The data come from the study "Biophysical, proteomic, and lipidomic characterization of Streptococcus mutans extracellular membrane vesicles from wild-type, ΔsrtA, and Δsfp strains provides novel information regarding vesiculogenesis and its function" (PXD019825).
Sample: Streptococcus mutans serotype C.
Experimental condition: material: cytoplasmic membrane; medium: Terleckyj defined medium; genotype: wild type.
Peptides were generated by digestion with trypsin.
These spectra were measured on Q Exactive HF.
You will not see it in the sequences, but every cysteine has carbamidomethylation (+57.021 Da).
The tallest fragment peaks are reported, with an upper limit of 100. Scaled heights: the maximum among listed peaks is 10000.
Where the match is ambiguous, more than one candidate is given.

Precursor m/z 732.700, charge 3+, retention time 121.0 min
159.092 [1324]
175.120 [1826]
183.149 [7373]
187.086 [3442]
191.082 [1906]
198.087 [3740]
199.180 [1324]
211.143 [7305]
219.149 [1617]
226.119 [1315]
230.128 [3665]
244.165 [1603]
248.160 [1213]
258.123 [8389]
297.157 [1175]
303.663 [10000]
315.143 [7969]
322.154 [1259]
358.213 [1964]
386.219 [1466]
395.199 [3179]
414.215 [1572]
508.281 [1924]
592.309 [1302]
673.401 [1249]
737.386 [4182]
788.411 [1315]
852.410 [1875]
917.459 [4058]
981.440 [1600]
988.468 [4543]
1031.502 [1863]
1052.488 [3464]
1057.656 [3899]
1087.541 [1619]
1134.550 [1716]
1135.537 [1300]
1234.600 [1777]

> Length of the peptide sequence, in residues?
It contains 20 residues.

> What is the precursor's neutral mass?
2195.078 Da, i.e. (m/z − 1.00728) × 3.

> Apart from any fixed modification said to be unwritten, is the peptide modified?
Yes, this peptide carries oxidation on M18.

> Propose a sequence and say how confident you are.
AWGVPLPIFYAEDGTAIM(+15.99)TK (fairly high, 90%)

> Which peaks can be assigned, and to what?
248.160 y2, 395.199 y3, 508.281 y4, 737.386 y7, 852.410 y8, 981.440 y9, 1052.488 y10, 258.123 b2, 315.143 b3, 414.215 b4, 788.411 y8-64, 917.459 y9-64, 230.128 a2, 386.219 a4, 358.213 int. PIF, 592.309 int. PIFYA, 159.092 immonium W

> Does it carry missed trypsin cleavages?
Missed cleavages: none.

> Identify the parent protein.
Isoleucine--tRNA ligase (ileS, Q8DVD3), residues 458 to 477.

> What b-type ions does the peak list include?
b2, b3 and b4.